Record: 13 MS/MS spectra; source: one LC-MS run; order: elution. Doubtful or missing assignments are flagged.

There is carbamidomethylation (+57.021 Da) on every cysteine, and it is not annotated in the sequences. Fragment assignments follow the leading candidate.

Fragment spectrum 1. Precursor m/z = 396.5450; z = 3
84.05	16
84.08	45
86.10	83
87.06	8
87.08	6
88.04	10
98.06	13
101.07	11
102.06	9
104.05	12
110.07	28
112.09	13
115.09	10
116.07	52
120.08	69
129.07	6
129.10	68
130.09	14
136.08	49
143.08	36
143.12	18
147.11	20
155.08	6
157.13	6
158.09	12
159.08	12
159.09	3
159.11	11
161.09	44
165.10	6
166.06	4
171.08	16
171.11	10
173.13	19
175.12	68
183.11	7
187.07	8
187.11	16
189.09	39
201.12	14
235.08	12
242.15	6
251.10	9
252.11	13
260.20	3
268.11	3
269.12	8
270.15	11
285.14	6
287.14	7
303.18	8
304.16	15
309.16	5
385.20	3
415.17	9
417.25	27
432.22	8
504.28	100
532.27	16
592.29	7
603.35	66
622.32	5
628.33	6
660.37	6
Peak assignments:
175.12	y1 +R
304.16	y2 +E
417.25	y3 +I
532.27	y4 +D
660.37	y5 +K
252.11	b2 +NH
415.17	b3 +Y
158.09	y1-NH3
287.14	y2-NH3
235.08	b2-NH3
87.06	a1
84.05	immonium E-H2O
84.08	immonium K-NH3
86.10	immonium L/I
88.04	immonium D
102.06	immonium E
110.07	immonium H
112.09	immonium R-NH3
136.08	immonium Y
Candidate: NHYLKDIER
Confidence in the match: secure
Other candidates: none
Modifications: none
Molecular formula: C52H82N16O16
Source protein: Long-chain-fatty-acid--CoA ligase 4 (Acsl4, Q9QUJ7)
Observed mass: 1186.613 Da

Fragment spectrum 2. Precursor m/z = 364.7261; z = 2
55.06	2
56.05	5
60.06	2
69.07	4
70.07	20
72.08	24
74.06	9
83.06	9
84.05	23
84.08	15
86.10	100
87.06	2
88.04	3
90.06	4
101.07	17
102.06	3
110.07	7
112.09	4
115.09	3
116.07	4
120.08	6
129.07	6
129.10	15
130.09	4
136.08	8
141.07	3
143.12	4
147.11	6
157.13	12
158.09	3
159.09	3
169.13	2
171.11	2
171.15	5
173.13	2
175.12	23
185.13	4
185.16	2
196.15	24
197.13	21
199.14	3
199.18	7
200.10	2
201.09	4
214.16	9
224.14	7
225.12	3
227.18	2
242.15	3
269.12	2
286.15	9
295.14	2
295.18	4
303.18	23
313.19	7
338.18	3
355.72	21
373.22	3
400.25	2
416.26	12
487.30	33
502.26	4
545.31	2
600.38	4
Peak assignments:
175.12	y1 +R
416.26	y3 +QL
487.30	y4 +A
600.38	y5 +L
129.07	b2 +GA
242.15	b3 +L
313.19	b4 +A
158.09	y1-NH3
224.14	b3-H2O
295.18	b4-H2O
101.07	a2
214.16	a3
355.72	p-H2O++
157.13	internal-AL-CO
185.13	internal-AL
200.10	internal-AQ
84.05	immonium Q-NH3
86.10	immonium L/I
112.09	immonium R-NH3
Candidate: GALAQLR
Confidence in the match: uncertain
Other candidates: GALALQR (outside chance)
Observed mass: 727.438 Da

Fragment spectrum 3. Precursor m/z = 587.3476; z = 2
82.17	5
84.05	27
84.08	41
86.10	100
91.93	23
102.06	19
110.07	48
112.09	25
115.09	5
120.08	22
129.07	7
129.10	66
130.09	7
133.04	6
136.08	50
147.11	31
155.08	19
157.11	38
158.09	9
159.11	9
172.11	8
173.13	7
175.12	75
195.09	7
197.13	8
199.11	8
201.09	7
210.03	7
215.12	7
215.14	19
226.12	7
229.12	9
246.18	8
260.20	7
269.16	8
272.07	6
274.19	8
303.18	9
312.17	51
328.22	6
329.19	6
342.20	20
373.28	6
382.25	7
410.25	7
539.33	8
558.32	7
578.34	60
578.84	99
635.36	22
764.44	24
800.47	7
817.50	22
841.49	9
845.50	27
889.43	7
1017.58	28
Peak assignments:
175.12	y1 +R
329.19	y3 +PG
539.33	y5 +PL
764.44	y8 +PGA
1017.58	y11 +PGV
410.25	b4
635.36	b7 +PGA
845.50	b9 +PL
157.11	y1-H2O
158.09	y1-NH3
215.12	y2-NH3
312.17	y3-NH3
382.25	a4
817.50	a9
578.34	p-H2O++
578.84	p-NH3++
129.07	internal-GA
155.08	internal-PG
197.13	internal-VP
226.12	internal-PGA
86.10	immonium L/I
112.09	immonium R-NH3
Candidate: RPGVPGAPLPGR
Confidence in the match: probable
Other candidates: none
Modifications: none
Molecular formula: C52H88N18O13
Source protein: Disco-interacting protein 2 homolog B (Dip2b, Q3UH60)
Observed mass: 1172.681 Da

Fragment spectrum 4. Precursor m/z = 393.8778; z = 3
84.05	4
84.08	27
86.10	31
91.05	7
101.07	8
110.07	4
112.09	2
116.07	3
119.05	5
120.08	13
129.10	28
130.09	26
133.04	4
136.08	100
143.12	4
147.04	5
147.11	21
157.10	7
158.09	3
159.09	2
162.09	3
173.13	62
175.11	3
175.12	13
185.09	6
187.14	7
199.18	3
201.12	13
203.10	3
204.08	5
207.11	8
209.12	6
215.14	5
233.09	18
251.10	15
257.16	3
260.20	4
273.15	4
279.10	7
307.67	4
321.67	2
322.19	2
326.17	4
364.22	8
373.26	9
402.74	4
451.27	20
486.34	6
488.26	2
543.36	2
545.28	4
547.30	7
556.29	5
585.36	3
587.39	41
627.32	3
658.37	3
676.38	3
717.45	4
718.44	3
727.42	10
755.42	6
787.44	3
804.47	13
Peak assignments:
147.11	y1 +K
260.20	y2 +I
717.45	y6
804.47	y7 +S
402.74	y7++
451.27	y8++ +P
279.10	b2 +YD
129.10	y1-H2O
130.09	y1-NH3
787.44	y7-NH3
251.10	a2
488.26	internal-PSFR
545.28	internal-PSFRG
84.08	immonium K-NH3
86.10	immonium L/I
112.09	immonium R-NH3
120.08	immonium F
136.08	immonium Y
Candidate: YDPSFRGPIK
Confidence in the match: secure
Other candidates: none
Modifications: none
Molecular formula: C55H82N14O15
Source protein: Choline transporter-like protein 4 (Slc44a4, Q91VA1)
Observed mass: 1178.612 Da

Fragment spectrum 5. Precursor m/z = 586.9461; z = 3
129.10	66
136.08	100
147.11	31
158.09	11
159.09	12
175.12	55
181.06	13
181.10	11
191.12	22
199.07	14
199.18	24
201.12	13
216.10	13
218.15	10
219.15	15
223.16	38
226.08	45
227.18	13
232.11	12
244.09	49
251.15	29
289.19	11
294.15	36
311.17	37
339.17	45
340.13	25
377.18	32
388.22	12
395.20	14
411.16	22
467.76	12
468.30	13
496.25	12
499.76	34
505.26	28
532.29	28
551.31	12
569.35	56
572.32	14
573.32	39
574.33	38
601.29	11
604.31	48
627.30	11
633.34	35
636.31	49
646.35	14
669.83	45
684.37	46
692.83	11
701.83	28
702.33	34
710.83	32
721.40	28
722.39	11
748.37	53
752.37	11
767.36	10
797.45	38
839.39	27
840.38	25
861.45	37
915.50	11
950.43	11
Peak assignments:
175.12	y1 +R
532.29	y4 +PM(ox)L
633.34	y5 +T
748.37	y6 +D
861.45	y7 +L
499.76	y8++ +H
636.31	y11++ +ASD
701.83	y12++ +M
244.09	b2 +EN
158.09	y1-NH3
468.30	y4-CH4SO
684.37	y6-CH4SO
797.45	y7-CH4SO
467.76	y8-CH4SO++
604.31	y11-CH4SO++
627.30	y11-H2O++
692.83	y12-H2O++
226.08	b2-H2O
339.17	b3-H2O
216.10	a2
340.13	internal-SDH
411.16	internal-ASDH
702.33	y12++ M+1
Candidate: ENLMASDHLDTPM(ox)LR
Confidence in the match: secure
Other candidates: none
Modifications: oxidation on M13
Molecular formula: C72H119N21O26S2
Source protein: Integrin beta-4 (Itgb4, A2A863)
Observed mass: 1757.816 Da

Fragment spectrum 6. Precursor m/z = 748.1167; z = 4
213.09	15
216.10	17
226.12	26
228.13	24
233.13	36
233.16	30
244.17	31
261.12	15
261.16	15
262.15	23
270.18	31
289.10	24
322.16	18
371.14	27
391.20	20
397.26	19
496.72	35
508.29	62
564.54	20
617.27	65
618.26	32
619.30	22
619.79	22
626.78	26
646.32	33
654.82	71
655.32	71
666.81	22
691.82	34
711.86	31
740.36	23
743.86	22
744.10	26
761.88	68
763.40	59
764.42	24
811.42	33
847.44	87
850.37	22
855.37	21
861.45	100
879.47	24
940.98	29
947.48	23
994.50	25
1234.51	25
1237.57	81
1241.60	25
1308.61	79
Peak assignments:
262.15	y2 +SR
508.29	y4 +FV
879.47	y7 +ENK
1237.57	y10 +DEN
619.30	y10++
1308.61	y11 +A
654.82	y11++
761.88	y13++ +TI
811.42	y14++ +V
228.13	b2 +QV
1241.60	b22++
861.45	y7-H2O
371.14	b3-NH3
855.37	b7-H2O
496.72	b8-H2O++
626.78	b11-NH3++
743.86	p-NH3++++
289.10	internal-CQ
619.79	y10++ M+1
655.32	y11++ M+1
Candidate: QVCQELDHSATVVTIADENENKFVSR
Confidence in the match: probable
Other candidates: none
Modifications: only the fixed ones
Molecular formula: C125H201N37O46S
Source protein: Lymphocyte antigen 75 (Ly75, Q60767)
Observed mass: 2988.438 Da

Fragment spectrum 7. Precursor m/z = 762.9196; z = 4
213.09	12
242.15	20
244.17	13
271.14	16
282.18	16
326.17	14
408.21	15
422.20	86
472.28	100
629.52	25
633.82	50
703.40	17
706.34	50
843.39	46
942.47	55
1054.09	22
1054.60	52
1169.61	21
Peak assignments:
472.28	y4
1054.09	y19++
706.34	b6
843.39	b7 +H
422.20	b7++
942.47	b8 +V
242.15	internal-QL
282.18	internal-PAL
326.17	internal-PVE
1054.60	y19++ M+1
Candidate: KGYEEVHVPALKPKPFGSEEQLLPVEK
Confidence in the match: uncertain
Other candidates: none
Observed mass: 3047.649 Da

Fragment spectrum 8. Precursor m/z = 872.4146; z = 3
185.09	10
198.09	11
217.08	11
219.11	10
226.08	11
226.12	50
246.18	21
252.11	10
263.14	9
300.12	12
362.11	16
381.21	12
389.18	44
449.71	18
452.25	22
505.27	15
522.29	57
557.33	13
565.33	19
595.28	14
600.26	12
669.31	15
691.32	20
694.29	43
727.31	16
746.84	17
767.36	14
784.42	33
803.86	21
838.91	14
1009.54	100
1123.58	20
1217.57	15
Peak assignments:
246.18	y2 +VK
522.29	y4 +FE
784.42	y6 +YV
1009.54	y8 +PQ
505.27	y8++
1123.58	y9 +N
362.11	b4
746.84	b13++
803.86	b14++ +N
600.26	b11-H2O++
217.08	internal-DT
226.12	internal-PQ
252.11	internal-NH
389.18	internal-PQY
Candidate: SGGCINHKDTFFQNPQYVFEVK
Confidence in the match: probable
Other candidates: none
Modifications: only the fixed ones
Molecular formula: C118H171N31O35S
Source protein: Calpain-5 (Capn5, O08688)
Observed mass: 2614.222 Da

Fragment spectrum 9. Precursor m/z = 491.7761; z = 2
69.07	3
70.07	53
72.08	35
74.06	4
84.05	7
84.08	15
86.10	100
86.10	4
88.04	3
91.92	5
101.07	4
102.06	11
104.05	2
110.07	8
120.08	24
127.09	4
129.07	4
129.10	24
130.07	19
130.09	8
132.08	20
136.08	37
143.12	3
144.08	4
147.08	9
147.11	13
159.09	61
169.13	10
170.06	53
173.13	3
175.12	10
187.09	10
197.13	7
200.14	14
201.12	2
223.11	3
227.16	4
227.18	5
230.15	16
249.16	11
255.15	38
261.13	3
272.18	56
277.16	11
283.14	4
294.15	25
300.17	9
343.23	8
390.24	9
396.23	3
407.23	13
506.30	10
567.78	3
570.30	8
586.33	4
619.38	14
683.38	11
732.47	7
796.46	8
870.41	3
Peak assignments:
147.11	y1 +K
294.15	y2 +M(ox)
407.23	y3 +L
570.30	y4 +Y
683.38	y5 +L
796.46	y6 +L
300.17	b2 +WL
129.10	y1-H2O
130.09	y1-NH3
230.15	y2-CH4SO
343.23	y3-CH4SO
506.30	y4-CH4SO
619.38	y5-CH4SO
732.47	y6-CH4SO
272.18	a2
390.24	internal-LLY
84.08	immonium K-NH3
86.10	immonium L/I
104.05	immonium M
136.08	immonium Y
159.09	immonium W
Candidate: WLLYLM(ox)K
Confidence in the match: secure
Other candidates: none
Modifications: oxidation on M6
Molecular formula: C49H75N9O10S
Source protein: Integrin alpha-6 (Itga6, Q61739)
Observed mass: 981.538 Da

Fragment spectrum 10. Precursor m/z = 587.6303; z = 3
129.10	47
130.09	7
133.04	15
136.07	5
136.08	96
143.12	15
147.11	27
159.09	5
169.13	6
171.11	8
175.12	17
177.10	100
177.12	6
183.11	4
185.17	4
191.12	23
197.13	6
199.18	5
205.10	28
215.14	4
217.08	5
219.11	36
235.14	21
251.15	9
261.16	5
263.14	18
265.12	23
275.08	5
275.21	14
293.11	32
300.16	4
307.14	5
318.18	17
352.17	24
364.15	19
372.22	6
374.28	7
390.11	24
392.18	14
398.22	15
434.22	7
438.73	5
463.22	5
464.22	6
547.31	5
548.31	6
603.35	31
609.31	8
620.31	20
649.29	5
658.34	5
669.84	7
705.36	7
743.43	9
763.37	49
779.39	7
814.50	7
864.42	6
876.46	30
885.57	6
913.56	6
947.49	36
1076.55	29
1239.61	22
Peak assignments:
147.11	y1 +K
275.21	y2 +K
374.28	y3 +V
603.35	y6 +GGD
763.37	y7 +C
876.46	y8 +I
438.73	y8++
947.49	y9 +A
1076.55	y10 +E
1239.61	y11 +Y
620.31	y11++
669.84	y12++ +V
705.36	y13++ +A
205.10	b2 +GF
352.17	b3 +F
129.10	y1-H2O
130.09	y1-NH3
177.10	a2
143.12	internal-AV-CO
171.11	internal-AV
191.12	internal-FA-CO
219.11	internal-FA
235.14	internal-VY-CO
263.14	internal-VY
265.12	internal-YE-CO
275.08	internal-CGG
293.11	internal-YE
318.18	internal-FAV
364.15	internal-YEA
390.11	internal-CGGD
392.18	internal-VYE
463.22	internal-AVYE
133.04	immonium C(cam)
136.08	immonium Y
Candidate: GFFAVYEAICGGDVKK
Confidence in the match: secure
Other candidates: none
Modifications: only the fixed ones
Molecular formula: C81H121N19O23S
Source protein: Bone morphogenetic protein 1 (Bmp1, P98063)
Observed mass: 1759.869 Da

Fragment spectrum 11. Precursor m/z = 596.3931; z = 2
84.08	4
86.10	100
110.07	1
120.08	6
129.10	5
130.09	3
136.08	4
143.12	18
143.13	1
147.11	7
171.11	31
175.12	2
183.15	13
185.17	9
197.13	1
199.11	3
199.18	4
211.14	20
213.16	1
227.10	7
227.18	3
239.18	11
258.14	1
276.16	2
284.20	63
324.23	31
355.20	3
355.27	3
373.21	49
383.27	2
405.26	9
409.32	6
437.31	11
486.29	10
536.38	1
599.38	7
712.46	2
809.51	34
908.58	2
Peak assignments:
147.11	y1 +K
276.16	y2 +E
373.21	y3 +P
486.29	y4 +L
599.38	y5 +L
712.46	y6 +I
809.51	y7 +P
405.26	y7++
908.58	y8 +V
171.11	b2 +GL
284.20	b3 +L
383.27	b4 +V
129.10	y1-H2O
130.09	y1-NH3
258.14	y2-H2O
355.20	y3-H2O
143.12	a2
355.27	a4
183.15	internal-PI-CO
185.17	internal-LV-CO
197.13	internal-VP
199.11	internal-PE-CO
199.18	internal-LL-CO
211.14	internal-PI
213.16	internal-LV
227.10	internal-PE
227.18	internal-LL
324.23	internal-PIL
437.31	internal-PILL
84.08	immonium K-NH3
86.10	immonium L/I
Candidate: GLLVPILLPEK
Confidence in the match: secure
Other candidates: none
Modifications: none
Molecular formula: C58H102N12O14
Source protein: Mannose-P-dolichol utilization defect 1 protein (Mpdu1, Q9R0Q9)
Observed mass: 1190.772 Da

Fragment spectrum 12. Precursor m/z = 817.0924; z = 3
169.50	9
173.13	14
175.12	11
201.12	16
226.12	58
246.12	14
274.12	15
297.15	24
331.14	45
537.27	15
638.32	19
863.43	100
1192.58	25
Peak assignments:
537.27	y4
638.32	y5 +T
863.43	y7 +PQ
1192.58	y10 +DLT
274.12	b2 +SW
331.14	b3 +G
246.12	a2
173.13	internal-SI-CO
201.12	internal-SI
226.12	internal-PQ
297.15	internal-PQA
Candidate: SWGLGFLPQASIDLTPQTFNEK
Confidence in the match: probable
Other candidates: none
Modifications: none
Molecular formula: C113H169N27O34
Source protein: DnaJ homolog subfamily C member 10 (Dnajc10, Q9DC23)
Observed mass: 2448.255 Da

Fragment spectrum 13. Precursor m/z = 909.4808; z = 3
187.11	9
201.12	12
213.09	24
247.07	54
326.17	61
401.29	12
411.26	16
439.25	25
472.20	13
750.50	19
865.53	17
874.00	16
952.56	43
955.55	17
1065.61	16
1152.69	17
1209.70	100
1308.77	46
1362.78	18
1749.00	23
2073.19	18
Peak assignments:
401.29	y3 +LLR
750.50	y6 +HIV
865.53	y7 +D
952.56	y8 +S
1152.69	y10 +SL
1209.70	y11 +G
1308.77	y12 +V
874.00	y16++
955.55	y17++ +Y
247.07	b2 +MD
201.12	internal-SL
213.09	internal-PD
326.17	internal-PDL
Candidate: MDVDENLYPDLLVGSLSDHIVLLR
Confidence in the match: probable
Other candidates: none
Modifications: none
Molecular formula: C121H196N30O39S
Source protein: Integrin alpha-3 (Itga3, Q62470)
Observed mass: 2725.421 Da

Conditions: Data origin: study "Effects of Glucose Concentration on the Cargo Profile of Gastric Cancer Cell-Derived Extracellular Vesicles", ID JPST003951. In terms of species, the sample is from Mus musculus. Conditions of this sample: strain: GAN-KP gastric cancer cells; material: extracellular vesicles from conditioned medium. Digestion of the proteins employed trypsin. Spectrometer: Q Exactive.